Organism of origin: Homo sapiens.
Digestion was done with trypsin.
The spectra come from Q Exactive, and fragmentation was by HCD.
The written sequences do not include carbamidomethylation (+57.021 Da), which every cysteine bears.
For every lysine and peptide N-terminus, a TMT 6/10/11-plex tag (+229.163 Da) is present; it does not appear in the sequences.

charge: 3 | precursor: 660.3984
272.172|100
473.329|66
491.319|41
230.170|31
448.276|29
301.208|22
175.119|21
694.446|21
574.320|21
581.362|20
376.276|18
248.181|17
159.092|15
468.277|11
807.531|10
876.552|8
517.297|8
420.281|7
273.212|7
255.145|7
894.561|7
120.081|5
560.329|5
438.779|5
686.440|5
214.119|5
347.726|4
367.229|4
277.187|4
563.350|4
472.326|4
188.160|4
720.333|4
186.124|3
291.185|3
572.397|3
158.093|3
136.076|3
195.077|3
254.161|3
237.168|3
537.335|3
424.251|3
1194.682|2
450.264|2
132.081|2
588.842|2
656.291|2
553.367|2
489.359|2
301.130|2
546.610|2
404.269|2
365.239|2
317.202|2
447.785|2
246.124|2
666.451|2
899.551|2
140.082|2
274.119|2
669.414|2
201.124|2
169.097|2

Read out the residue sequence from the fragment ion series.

The precursor has m/z 660.3984 and charge 3+, which gives a neutral mass of 1978.173 Da.

In the y series, reading runs from the C-terminus and begins at water plus a proton (19.018):
y1 376.276: +357.258 = K(+229.16)
y2 473.329: +97.053 = P
y3 572.397: +99.068 = V
y4 686.440: +114.043 = N
y? 899.551: +213.111 = possibly G + R, or N + V
From the end of the y ladder to the whole peptide (MH+): 1079.63 = a gap, left open

b series read N-terminus first; origin at a proton (1.007):
b1 367.229: +366.222 = H with the terminal +229.16
b2 468.277: +101.048 = T
b3 581.362: +113.085 = L/I
b4 694.446: +113.084 = L/I
b5 807.531: +113.085 = L/I
b6 894.561: +87.030 = S
b? 1194.682: +300.121 = possibly H + Y, or N + W

Across the two ladders, b 894.561 to the complement of y 899.551: 186.08 = W
Across the two ladders, b 1194.682 to the complement of y 899.551: 114.05 = possibly N, or G + G
Across the two ladders, b 1194.682 to the complement of y 686.440: 99.07 = V

Reading, N- to C-terminus: HTLLLSW{114.05}VNVPK (unresolved stretches are given as masses). Mass does not tell L from I, so L stands for either.

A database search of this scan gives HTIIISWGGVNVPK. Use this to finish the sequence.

The gap of 114.05 is GG, calculated 114.043.
Peptide mass: 1978.177 Da (calculated).

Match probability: 0.99
Ions assigned:
| m/z | ion |
|---|---|
| 376.276 | y1 |
| 473.329 | y2 |
| 237.168 | y2(2+) |
| 572.397 | y3 |
| 686.440 | y4 |
| 899.551 | y7 |
| 367.229 | b1 |
| 468.277 | b2 |
| 581.362 | b3 |
| 291.185 | b3(2+) |
| 694.446 | b4 |
| 347.726 | b4(2+) |
| 807.531 | b5 |
| 404.269 | b5(2+) |
| 894.561 | b6 |
| 447.785 | b6(2+) |
| 1194.682 | b9 |
| 669.414 | y4-NH3 |
| 450.264 | b2-H2O |
| 563.350 | b3-H2O |
| 876.552 | b6-H2O |
| 438.779 | b6-H2O(2+) |
| 560.329 | b8-H2O(2+) |
| 588.842 | b9-H2O(2+) |
| 553.367 | a3 |
| 666.451 | a4 |
| 214.119 | int. GGV |
| 301.130 | int. WGG |
| 159.092 | immonium W |
| 230.170 | intact tag |